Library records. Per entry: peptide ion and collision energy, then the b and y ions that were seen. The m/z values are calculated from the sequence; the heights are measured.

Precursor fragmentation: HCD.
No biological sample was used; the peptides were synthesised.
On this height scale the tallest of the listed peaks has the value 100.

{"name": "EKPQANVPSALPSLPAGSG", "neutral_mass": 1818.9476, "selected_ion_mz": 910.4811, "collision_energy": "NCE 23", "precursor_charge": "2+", "msms": [[388.183,100.0,"y5"],[501.267,7.6,"y6"],[685.352,60.3,"y8"],[767.405,18.9,"b7"],[798.436,8.0,"y9"],[800.938,4.4,"b16 2+"],[864.457,4.0,"b8"],[872.965,8.7,"b18 2+"],[1022.527,5.8,"b10"],[1053.557,28.1,"y12"],[1135.611,49.4,"b11"],[1319.695,4.8,"b13"],[1432.779,71.7,"b14"],[1562.817,4.3,"y17"]]}

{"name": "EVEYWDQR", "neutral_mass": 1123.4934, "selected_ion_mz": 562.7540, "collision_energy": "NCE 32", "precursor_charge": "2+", "msms": [[175.119,13.4,"y1"],[229.118,20.7,"b2"],[302.646,4.8,"y4 2+"],[303.178,100.0,"y2"],[358.161,7.1,"b3"],[384.177,4.2,"y5 2+"],[418.204,44.4,"y3"],[604.284,75.9,"y4"],[767.347,65.9,"y5"],[896.390,71.5,"y6"],[995.458,1.8,"y7"]]}

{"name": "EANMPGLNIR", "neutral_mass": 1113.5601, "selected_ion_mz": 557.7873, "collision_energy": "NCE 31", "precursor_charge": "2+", "msms": [[175.119,2.9,"y1"],[201.087,4.0,"b2"],[288.203,1.3,"y2"],[315.130,25.9,"b3"],[335.206,11.4,"y6 2+"],[400.726,1.3,"y7 2+"],[402.246,3.0,"y3"],[446.170,1.9,"b4"],[515.330,1.4,"y4"],[572.352,9.3,"y5"],[669.404,100.0,"y6"],[800.445,7.7,"y7"],[914.488,7.5,"y8"],[985.525,0.4,"y9"]]}

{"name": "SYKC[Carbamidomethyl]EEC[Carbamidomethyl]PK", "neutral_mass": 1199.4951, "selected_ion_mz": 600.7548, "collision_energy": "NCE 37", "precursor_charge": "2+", "msms": [[147.113,26.8,"y1"],[244.166,60.1,"y2"],[251.103,6.2,"b2"],[404.196,31.7,"y3"],[411.660,2.7,"y6 2+"],[475.707,28.1,"y7 2+"],[533.239,21.0,"y4"],[539.228,6.8,"b4"],[557.239,4.0,"y8 2+"],[662.281,25.7,"y5"],[668.271,4.9,"b5"],[822.312,100.0,"y6"],[950.407,37.7,"y7"]]}

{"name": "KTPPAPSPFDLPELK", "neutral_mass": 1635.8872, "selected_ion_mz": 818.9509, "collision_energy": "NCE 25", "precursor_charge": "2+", "msms": [[147.113,1.2,"y1"],[230.150,0.9,"b2"],[260.197,3.0,"y2"],[327.203,0.6,"b3"],[340.192,0.2,"b7 2+"],[486.292,2.8,"y4"],[495.293,1.7,"b5"],[599.376,8.4,"y5"],[607.327,0.2,"y11 2+"],[655.853,1.0,"y12 2+"],[679.377,0.5,"b7"],[689.356,0.9,"b13 2+"],[704.380,100.0,"y13 2+"],[745.898,2.1,"b14 2+"],[754.903,8.6,"y14 2+"],[923.499,0.2,"b9"],[958.524,0.5,"y8"],[1038.526,4.9,"b10"],[1142.609,3.4,"y10"],[1151.609,1.4,"b11"],[1213.646,0.8,"y11"],[1310.699,2.1,"y12"],[1377.705,1.4,"b13"],[1407.752,2.0,"y13"],[1490.789,0.6,"b14"]]}

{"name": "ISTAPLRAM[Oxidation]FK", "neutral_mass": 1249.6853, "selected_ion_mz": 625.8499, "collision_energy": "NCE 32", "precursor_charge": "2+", "msms": [[147.113,15.0,"y1"],[201.123,29.6,"b2"],[294.181,14.7,"y2"],[302.171,14.3,"b3"],[373.208,4.2,"b4"],[439.749,43.0,"y7 2+"],[441.217,2.2,"y3"],[470.261,1.0,"b5"],[475.268,23.9,"y8 2+"],[479.263,0.8,"b9 2+"],[512.254,3.5,"y4"],[525.792,38.0,"y9 2+"],[569.308,63.0,"y10 2+"],[668.355,4.7,"y5"],[739.446,3.7,"b7"],[781.439,4.6,"y6"],[810.483,1.9,"b8"],[878.492,100.0,"y7"],[949.529,21.7,"y8"],[957.519,7.6,"b9"],[1050.576,29.5,"y9"],[1104.587,4.3,"b10"],[1137.609,29.9,"y10"]]}

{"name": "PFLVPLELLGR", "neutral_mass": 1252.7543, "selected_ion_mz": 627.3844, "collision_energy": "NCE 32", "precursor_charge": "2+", "msms": [[175.119,5.5,"y1"],[245.128,43.8,"b2"],[358.213,47.8,"b3"],[457.281,9.2,"b4"],[797.488,100.0,"y7"],[896.556,15.3,"y8"],[1009.640,18.9,"y9"],[1156.709,8.0,"y10"]]}

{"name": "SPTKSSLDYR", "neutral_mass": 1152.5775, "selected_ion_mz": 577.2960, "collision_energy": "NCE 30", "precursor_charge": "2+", "msms": [[175.119,7.3,"y1"],[185.092,13.7,"b2"],[286.140,7.0,"b3"],[338.182,100.0,"y2"],[414.235,9.5,"b4"],[434.730,6.4,"y7 2+"],[453.209,2.2,"y3"],[485.254,10.6,"y8 2+"],[501.267,5.0,"b5"],[533.780,21.5,"y9 2+"],[566.293,2.6,"y4"],[653.325,11.6,"y5"],[701.383,1.5,"b7"],[740.357,46.9,"y6"],[816.410,32.8,"b8"],[868.452,18.5,"y7"],[969.500,14.7,"y8"],[979.473,1.3,"b9"]]}

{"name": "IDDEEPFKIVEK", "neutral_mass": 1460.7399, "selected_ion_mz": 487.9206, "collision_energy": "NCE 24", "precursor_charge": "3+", "msms": [[147.113,3.4,"y1"],[229.118,11.3,"b2"],[276.155,2.7,"y2"],[308.705,0.2,"y5 2+"],[344.145,1.1,"b3"],[375.224,1.7,"y3"],[430.766,4.4,"y7 2+"],[473.188,0.4,"b4"],[495.287,3.2,"y8 2+"],[544.269,0.2,"b9 2+"],[559.808,6.1,"y9 2+"],[602.230,0.5,"b5"],[616.403,0.8,"y5"],[617.322,39.0,"y10 2+"],[658.324,0.2,"b11 2+"],[674.835,100.0,"y11 2+"],[699.283,0.2,"b6"],[763.471,0.4,"y6"],[846.352,0.1,"b7"],[860.524,6.8,"y7"],[974.447,0.7,"b8"],[989.567,0.8,"y8"],[1087.531,0.5,"b9"],[1118.609,0.3,"y9"]]}

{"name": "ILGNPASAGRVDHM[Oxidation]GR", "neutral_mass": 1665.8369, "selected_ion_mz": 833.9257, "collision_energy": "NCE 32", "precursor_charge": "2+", "msms": [[175.119,7.5,"y1"],[227.175,7.3,"b2"],[232.140,5.8,"y2"],[284.197,4.0,"b3"],[398.240,7.8,"b4"],[516.235,57.7,"y4"],[635.309,8.1,"y12 2+"],[720.842,3.8,"y14 2+"],[937.521,5.2,"b10"],[1151.617,100.0,"b12"],[1288.676,4.8,"b13"]]}

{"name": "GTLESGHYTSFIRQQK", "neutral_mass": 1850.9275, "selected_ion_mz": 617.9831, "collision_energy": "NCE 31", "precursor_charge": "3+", "msms": [[147.113,12.8,"y1"],[159.076,52.3,"b2"],[272.160,8.1,"b3"],[401.203,5.1,"b4"],[504.285,4.2,"y8 2+"],[559.331,7.5,"y4"],[585.817,9.2,"y9 2+"],[654.346,25.0,"y10 2+"],[682.857,28.7,"y11 2+"],[725.360,3.9,"b13 2+"],[726.373,96.4,"y12 2+"],[790.894,100.0,"y13 2+"],[847.436,59.6,"y14 2+"],[906.516,18.7,"y7"],[1007.563,17.8,"y8"],[1170.627,13.5,"y9"]]}

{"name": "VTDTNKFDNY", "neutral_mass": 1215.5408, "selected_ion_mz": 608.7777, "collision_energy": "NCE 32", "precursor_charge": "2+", "msms": [[182.081,63.2,"y1"],[201.123,100.0,"b2"],[296.124,16.3,"y2"],[316.150,8.9,"b3"],[417.198,8.9,"b4"],[531.241,10.3,"b5"],[558.219,4.6,"y4"],[659.336,8.9,"b6"],[686.314,40.9,"y5"],[800.357,29.6,"y6"],[806.404,16.2,"b7"],[901.405,49.9,"y7"],[921.431,35.9,"b8"],[1016.432,76.0,"y8"],[1035.474,15.5,"b9"],[1117.480,35.7,"y9"]]}

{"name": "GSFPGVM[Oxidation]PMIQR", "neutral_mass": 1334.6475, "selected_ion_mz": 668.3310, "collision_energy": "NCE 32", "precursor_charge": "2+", "msms": [[145.061,1.1,"b2"],[175.119,7.3,"y1"],[292.129,0.8,"b3"],[303.178,3.8,"y2"],[389.182,0.6,"b4"],[396.199,2.1,"y6 2+"],[416.262,2.1,"y3"],[445.733,0.8,"y7 2+"],[522.770,100.0,"y9 2+"],[545.272,0.6,"b6"],[547.302,1.5,"y4"],[596.304,8.9,"y10 2+"],[644.355,42.3,"y5"],[791.390,15.7,"y6"],[890.459,3.0,"y7"],[947.480,14.1,"y8"],[1044.533,20.8,"y9"]]}